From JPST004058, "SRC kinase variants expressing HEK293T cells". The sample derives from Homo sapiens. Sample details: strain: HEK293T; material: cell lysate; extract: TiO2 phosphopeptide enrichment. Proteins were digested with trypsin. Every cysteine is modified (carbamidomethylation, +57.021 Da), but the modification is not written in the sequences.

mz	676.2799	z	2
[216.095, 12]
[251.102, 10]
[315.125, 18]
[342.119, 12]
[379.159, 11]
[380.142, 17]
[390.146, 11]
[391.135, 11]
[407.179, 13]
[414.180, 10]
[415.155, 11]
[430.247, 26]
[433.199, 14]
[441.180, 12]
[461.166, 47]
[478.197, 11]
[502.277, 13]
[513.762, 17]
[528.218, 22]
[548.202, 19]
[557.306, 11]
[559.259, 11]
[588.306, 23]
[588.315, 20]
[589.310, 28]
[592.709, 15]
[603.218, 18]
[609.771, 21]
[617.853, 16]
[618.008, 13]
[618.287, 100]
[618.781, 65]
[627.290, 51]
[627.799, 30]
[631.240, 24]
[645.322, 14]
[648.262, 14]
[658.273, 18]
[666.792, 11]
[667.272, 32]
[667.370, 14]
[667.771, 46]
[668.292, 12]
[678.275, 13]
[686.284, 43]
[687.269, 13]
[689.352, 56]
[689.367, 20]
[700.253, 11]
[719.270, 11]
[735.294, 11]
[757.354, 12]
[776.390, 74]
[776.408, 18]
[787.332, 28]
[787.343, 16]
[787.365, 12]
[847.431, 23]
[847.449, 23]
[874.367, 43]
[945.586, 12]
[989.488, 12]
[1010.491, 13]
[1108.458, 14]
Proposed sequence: QDYASTSASVS(+79.97)R
How sure: 70%
Other candidates: QDYASTSAS(+79.97)VSR (25%)
Assignments, taking the likeliest candidate: 342.119 -> y2, 441.180 -> y3, 528.218 -> y4, 686.284 -> y6, 787.332 -> y7, 874.367 -> y8, 1108.458 -> y10, 478.197 -> b4, 430.247 -> y4-98, 588.306 -> y6-98, 689.352 -> y7-98, 776.390 -> y8-98, 847.431 -> y9-98, 1010.491 -> y10-98, 461.166 -> b4-17, 548.202 -> b5-17, 648.262 -> b6-18, 735.294 -> b7-18, 216.095 -> a2, 379.159 -> a3, 627.290 -> precursor-98^2+, 667.272 -> precursor-18^2+, 667.771 -> precursor-17^2+